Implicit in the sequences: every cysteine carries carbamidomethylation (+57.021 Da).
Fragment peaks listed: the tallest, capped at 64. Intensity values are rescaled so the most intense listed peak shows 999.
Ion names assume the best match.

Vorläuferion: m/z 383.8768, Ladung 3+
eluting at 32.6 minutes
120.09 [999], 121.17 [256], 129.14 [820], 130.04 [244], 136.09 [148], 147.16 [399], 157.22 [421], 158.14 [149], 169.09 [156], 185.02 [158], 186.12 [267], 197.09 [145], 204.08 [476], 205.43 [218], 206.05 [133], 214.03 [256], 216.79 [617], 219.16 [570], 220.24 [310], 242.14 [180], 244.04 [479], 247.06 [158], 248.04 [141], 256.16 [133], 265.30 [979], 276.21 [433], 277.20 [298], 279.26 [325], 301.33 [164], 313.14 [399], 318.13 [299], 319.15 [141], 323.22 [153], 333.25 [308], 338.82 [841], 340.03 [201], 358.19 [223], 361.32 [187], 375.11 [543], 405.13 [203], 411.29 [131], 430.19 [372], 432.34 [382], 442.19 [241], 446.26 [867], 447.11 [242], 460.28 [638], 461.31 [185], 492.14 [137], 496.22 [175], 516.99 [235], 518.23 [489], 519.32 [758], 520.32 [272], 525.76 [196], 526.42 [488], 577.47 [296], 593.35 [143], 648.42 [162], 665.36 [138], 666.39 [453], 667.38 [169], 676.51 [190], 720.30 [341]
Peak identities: {"147.16": "y1", "204.08": "y2", "318.13": "y3", "375.11": "y4", "446.26": "y5", "593.35": "y6", "525.76": "y10^2", "313.14": "b3", "460.28": "b4", "279.26": "b5^2", "186.12": "y2-H2O", "358.19": "y4-NH3", "442.19": "b4-H2O", "129.14": "a2 or y1-H2O", "157.22": "b2 or b3^2", "120.09": "Imm-F", "447.11": "y5 M+1", "461.31": "b4 M+1"}
Call: VGRFPFAGNGK (0.99)
Molecular formula: C53H80N16O13
Theoretical neutral mass: 1148.6091 Da
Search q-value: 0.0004
Neutral mass: 1148.609 Da

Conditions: Sample: Methylorubrum extorquens PA1. Sample details: strain: PA1; material: bacterial cells. Proteins were subjected to digestion with trypsin. Acquired on Orbitrap Fusion with HCD. Low-resolution MS/MS; allow 0.5 m/z on fragment masses.